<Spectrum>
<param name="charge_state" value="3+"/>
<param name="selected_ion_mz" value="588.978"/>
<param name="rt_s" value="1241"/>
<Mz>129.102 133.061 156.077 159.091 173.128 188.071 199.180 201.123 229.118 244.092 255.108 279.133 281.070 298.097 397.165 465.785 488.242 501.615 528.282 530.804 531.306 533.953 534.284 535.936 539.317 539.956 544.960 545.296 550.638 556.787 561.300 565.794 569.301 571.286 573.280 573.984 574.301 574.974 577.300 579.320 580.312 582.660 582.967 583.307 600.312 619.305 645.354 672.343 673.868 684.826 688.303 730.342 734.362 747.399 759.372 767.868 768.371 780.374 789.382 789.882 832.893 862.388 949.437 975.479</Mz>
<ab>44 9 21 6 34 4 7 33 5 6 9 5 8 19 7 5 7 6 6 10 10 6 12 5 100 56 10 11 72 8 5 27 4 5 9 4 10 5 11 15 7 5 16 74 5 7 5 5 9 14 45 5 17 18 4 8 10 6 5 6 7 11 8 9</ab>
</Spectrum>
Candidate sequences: {"DRFGPDGTGRKRKQF": "90%"}
Modifications: none
Chemical formula: C76H121N27O22
Share of listed intensity explained: 41%
Cleavages seen: 7 of 14
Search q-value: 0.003
Protein's organism: Homo sapiens
Fragment matches: 255.108 b2-NH3 | 530.804 y9-NH3²⁺ | 531.306 y9-NH3²⁺ isotope | 539.317 y9²⁺ | 550.638 y14³⁺ | 573.280 b5 | 582.967 p-H2O³⁺ | 583.307 p-NH3³⁺ | 645.354 y11²⁺ | 672.343 b12²⁺ | 673.868 y12²⁺ | 688.303 b6 | 747.399 y13²⁺

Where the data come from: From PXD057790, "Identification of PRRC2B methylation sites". The sample material stems from Homo sapiens. The sample: strain: HEK 293T; extract: chymotrypsin digest. Digested with chymotrypsin. Spectra were recorded on Q Exactive using HCD fragmentation.